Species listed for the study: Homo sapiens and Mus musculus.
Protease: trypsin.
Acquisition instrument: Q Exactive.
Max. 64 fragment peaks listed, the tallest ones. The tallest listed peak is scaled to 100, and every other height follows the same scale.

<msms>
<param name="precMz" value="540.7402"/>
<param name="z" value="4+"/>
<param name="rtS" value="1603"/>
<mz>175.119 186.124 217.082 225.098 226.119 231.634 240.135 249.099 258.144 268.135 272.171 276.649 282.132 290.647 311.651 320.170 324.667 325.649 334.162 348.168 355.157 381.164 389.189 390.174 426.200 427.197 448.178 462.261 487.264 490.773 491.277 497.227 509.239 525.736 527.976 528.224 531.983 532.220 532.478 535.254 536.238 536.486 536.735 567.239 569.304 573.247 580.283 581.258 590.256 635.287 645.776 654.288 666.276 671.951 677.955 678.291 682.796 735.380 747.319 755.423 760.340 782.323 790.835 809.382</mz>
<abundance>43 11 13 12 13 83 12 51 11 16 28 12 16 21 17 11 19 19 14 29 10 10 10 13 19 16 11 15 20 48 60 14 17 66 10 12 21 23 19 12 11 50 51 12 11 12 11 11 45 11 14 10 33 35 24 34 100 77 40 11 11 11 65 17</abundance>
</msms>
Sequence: KEANHSEGQEGSEEADMRR
Match probability: 99%
Modified residues: none | Chemical formula: C83H134N30O36S | Calculated monoisotopic mass: 2158.9298 Da | Precursor mass error: +0.9 ppm | Bonds covered: 14 of 18 | Organism: Homo sapiens
Peaks accounted for: 175.119 -> y1 | 217.082 -> internal SE | 225.098 -> internal HS | 231.634 -> y3(2+) | 240.135 -> b2-H2O | 258.144 -> b2 | 282.132 -> b5-NH3(2+) | 290.647 -> b5(2+) | 324.667 -> y5(2+) | 325.649 -> b6-NH3(2+) | 334.162 -> b6(2+) | 389.189 -> y6(2+) | 390.174 -> b7-NH3(2+) | 426.200 -> b4-NH3 | 427.197 -> b8(2+) | 462.261 -> y3 | 497.227 -> y8(2+) | 525.736 -> y9(2+) | 536.238 -> precursor-H2O(4+) | 536.486 -> precursor-NH3(4+) | 536.735 -> precursor-NH3(4+) M+1 | 573.247 -> y15(3+) | 580.283 -> b5 | 581.258 -> y10-H2O(2+) | 590.256 -> y10(2+) | 645.776 -> y11-NH3(2+) | 654.288 -> y11(2+) | 677.955 -> y18(3+) | 678.291 -> y18(3+) M+1 | 682.796 -> y12(2+) | 747.319 -> y13(2+) | 760.340 -> y6-NH3 | 782.323 -> y14-NH3(2+) | 790.835 -> y14(2+)